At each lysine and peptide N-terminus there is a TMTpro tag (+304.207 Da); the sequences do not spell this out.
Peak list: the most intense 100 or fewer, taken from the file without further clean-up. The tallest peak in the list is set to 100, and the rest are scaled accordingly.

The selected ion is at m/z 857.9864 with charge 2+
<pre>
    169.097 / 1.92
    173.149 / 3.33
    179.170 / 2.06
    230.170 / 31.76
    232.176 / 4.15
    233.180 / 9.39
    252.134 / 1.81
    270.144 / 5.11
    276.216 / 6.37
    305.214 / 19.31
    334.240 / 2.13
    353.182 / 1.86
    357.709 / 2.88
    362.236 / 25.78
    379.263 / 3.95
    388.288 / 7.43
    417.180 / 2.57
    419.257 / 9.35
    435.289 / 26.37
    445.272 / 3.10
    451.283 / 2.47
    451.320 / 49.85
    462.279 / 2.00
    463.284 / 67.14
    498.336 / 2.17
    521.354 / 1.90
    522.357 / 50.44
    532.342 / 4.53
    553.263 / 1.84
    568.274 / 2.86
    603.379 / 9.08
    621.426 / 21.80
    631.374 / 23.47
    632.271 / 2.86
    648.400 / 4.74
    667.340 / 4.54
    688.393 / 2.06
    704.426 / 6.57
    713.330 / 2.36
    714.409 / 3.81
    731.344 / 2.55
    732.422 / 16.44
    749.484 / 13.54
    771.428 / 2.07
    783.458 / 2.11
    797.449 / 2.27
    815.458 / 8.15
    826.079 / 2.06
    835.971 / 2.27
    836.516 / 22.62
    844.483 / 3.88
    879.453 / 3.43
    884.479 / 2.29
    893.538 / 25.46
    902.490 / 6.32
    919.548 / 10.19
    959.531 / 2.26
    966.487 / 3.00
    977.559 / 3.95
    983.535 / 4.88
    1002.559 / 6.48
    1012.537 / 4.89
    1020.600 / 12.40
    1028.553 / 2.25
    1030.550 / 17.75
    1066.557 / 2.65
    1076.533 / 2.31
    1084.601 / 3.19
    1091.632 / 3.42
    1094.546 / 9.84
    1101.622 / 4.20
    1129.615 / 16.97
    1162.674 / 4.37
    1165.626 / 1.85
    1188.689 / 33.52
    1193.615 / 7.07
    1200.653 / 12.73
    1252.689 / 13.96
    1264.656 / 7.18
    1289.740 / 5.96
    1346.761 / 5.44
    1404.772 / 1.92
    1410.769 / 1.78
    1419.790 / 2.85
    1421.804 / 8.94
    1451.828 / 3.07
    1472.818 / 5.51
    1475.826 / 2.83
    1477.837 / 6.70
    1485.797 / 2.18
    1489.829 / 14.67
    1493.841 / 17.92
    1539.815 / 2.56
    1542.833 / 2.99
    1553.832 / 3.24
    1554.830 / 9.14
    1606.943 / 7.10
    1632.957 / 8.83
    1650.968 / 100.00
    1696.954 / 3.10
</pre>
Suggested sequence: GTPATM[Oxidation]SQVAK
Est. probability: 0.99
Modified residues: oxidation on M6
Calculated monoisotopic mass: 1713.9581 Da
Mass error: +0.1 ppm
Intensity explained: 59%
Backbone bonds with an ion: 9 of 10
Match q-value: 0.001
Species: Mus musculus
Labelled peaks: 169.097 = int PA; 252.134 = int TPA-H2O; 270.144 = int TPA; 305.214 = intact tag; 334.240 = a1; 362.236 = b1; 417.180 = int PATM[Oxidation]; 435.289 = a2; 445.272 = b2-H2O; 451.320 = y1; 463.284 = b2; 522.357 = y2; 532.342 = a3; 603.379 = a4; 621.426 = y3; 631.374 = b4; 632.271 = int PATM[Oxidation]SQ; 704.426 = a5; 714.409 = b5-H2O; 732.422 = b5; 749.484 = y4; 815.458 = b6-CH4SO; 836.516 = y5; 879.453 = b6; 902.490 = b7-CH4SO; 919.548 = y6-CH4SO; 966.487 = b7; 1020.600 = y7-CH4SO; 1030.550 = b8-CH4SO; 1066.557 = a8; 1076.533 = b8-H2O; 1084.601 = y7; 1091.632 = y8-CH4SO; 1094.546 = b8; 1129.615 = b9-CH4SO; 1165.626 = a9; 1188.689 = y9-CH4SO; 1193.615 = b9; 1200.653 = b10-CH4SO; 1252.689 = y9; 1264.656 = b10; 1289.740 = y10-CH4SO

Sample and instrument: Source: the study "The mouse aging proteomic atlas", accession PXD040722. Sample organism: Mus musculus. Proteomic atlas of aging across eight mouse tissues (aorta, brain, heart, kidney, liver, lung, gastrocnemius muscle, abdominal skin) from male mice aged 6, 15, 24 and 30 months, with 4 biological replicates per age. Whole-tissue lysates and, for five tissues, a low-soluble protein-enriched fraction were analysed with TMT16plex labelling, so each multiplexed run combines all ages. Experimental condition: strain: C57BL/6J; genotype: wild type; mixed in run: ages 6, 15, 24 and 30 months. Digestion: trypsin. Spectra from Orbitrap Fusion Lumos.